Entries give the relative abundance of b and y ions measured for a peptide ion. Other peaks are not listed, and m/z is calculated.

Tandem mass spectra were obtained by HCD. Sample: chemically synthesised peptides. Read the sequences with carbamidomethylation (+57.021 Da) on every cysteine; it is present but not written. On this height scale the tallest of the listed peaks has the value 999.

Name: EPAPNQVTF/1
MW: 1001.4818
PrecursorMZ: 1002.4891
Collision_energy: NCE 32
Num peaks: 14
166.086 68 y1
227.103 159 b2
267.134 215 y2
298.140 126 b3
395.193 136 b4
494.261 151 y4
509.235 385 b5
608.304 44 y5
637.294 375 b6
705.357 999 y6
736.362 347 b7
776.394 113 y7
837.410 82 b8
873.446 91 y8

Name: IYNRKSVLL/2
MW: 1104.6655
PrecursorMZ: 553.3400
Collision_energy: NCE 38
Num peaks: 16
132.102 152 y1
245.186 276 y2
277.155 82 b2
338.200 22 b5++
381.716 241 b6++
431.251 110 b7++
487.793 34 b8++
496.798 135 y8++
547.299 113 b4
675.394 215 b5
715.482 21 y6
762.426 308 b6
829.525 312 y7
861.494 999 b7
974.578 101 b8
992.589 396 y8

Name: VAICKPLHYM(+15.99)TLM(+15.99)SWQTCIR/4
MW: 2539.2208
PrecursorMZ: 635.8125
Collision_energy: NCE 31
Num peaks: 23
171.113 189 b2
175.119 208 y1
275.144 24 y4++
284.197 64 b3
288.203 95 y2
410.544 21 b10+++
444.226 96 b11+++
444.228 96 b4
448.234 187 y3
530.933 64 b13+++
549.281 869 y4
559.944 29 b14+++
615.312 139 b10++
665.836 228 b11++
677.340 999 y5
698.339 43 b17+++
722.378 219 b12++
795.896 250 b13++
814.391 37 y19+++
839.412 229 b14++
863.419 64 y6
932.451 60 b15++
950.451 83 y7

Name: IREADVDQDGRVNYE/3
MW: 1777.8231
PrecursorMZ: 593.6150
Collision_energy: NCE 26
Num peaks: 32
148.060 478 y1
270.192 36 b2
293.153 58 b5++
311.124 399 y2
342.687 57 b6++
369.182 8 y6++
399.235 16 b3
400.201 299 b7++
425.167 33 y3
426.696 13 y7++
464.230 61 b8++
470.272 44 b4
490.725 57 y8++
521.744 52 b9++
524.235 13 y4
548.239 14 y9++
550.254 27 b10++
585.299 489 b5
628.305 172 b11++
677.839 149 b12++
680.336 13 y5
684.367 336 b6
734.861 999 b13++
737.358 203 y6
799.394 288 b7
816.392 447 b14++
833.377 11 y14++
852.385 257 y7
927.453 16 b8
980.443 63 y8
1042.480 23 b9
1095.470 20 y9

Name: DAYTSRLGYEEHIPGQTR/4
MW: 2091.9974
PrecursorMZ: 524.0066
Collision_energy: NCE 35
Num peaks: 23
175.119 171 y1
187.071 146 b2
231.127 6 y4++
276.167 12 y2
279.653 144 y5++
336.195 10 y6++
350.135 20 b3
404.225 11 y3
404.725 20 y7++
461.247 57 y4
469.246 17 y8++
519.271 24 y13+++
548.281 32 y14+++
558.299 999 y5
581.964 80 y15+++
636.318 104 y16+++
643.810 10 y11++
659.997 9 y17+++
671.383 78 y6
807.400 14 b7
808.442 18 y7
872.442 7 y15++
1285.570 5 b11

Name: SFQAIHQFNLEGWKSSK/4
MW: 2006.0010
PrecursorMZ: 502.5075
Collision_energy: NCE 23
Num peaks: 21
147.113 19 y1
235.108 225 b2
321.177 19 y3
346.690 36 y6++
363.166 37 b3
411.211 27 y7++
434.203 21 b4
467.753 26 y8++
487.581 107 y12+++
524.775 27 y9++
525.276 91 y13+++
548.955 396 y14+++
591.641 999 y15+++
598.309 31 y10++
640.664 83 y16+++
662.338 39 y11++
692.373 83 y6
730.868 70 y12++
787.410 55 y13++
821.415 47 y7
822.928 20 y14++